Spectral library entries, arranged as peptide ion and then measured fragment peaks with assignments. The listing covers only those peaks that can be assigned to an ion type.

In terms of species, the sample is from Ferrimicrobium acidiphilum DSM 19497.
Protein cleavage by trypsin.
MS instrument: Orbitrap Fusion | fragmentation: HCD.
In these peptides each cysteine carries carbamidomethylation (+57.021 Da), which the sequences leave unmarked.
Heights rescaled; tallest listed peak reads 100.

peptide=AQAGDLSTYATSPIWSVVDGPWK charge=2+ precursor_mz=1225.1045
200.10 / 20 b2+
244.09 / 10 int. AGD
271.14 / 7 b3+
372.15 / 8 int. QAGD
425.18 / 13 b5-H2O+
430.25 / 7 y3+
443.19 / 13 b5+
487.27 / 63 y4+
528.28 / 11 a6+
556.27 / 17 b6+
602.30 / 32 y5+
643.31 / 8 b7+
701.36 / 35 y6+
726.35 / 8 b8-H2O+
744.36 / 8 b8+
800.43 / 13 y7+
887.46 / 31 y8+
889.42 / 10 b9-H2O+
907.42 / 11 b9+
960.44 / 9 b10-H2O+
978.46 / 8 b10+
1073.54 / 32 y9+
1148.52 / 7 b12-H2O+
1283.68 / 100 y11+
1370.71 / 62 y12+
1471.76 / 74 y13+
1542.80 / 82 y14+
1705.86 / 47 y15+
1806.90 / 29 y16+
1807.91 / 44 y16+ iso1
1893.94 / 37 y17+
1894.94 / 52 y17+ iso1
Confidence: 99%

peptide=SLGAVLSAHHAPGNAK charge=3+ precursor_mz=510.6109
173.13 / 53 a2+
201.12 / 13 b2+
258.14 / 7 b3+
486.27 / 12 y5+
495.25 / 9 y10++
551.79 / 19 y11++
557.30 / 9 y6+
592.31 / 5 y12-H2O++
601.33 / 17 y12++
656.85 / 12 b14++
665.36 / 100 y14++
902.46 / 4 y9+
989.49 / 6 y10+
Confidence: 99%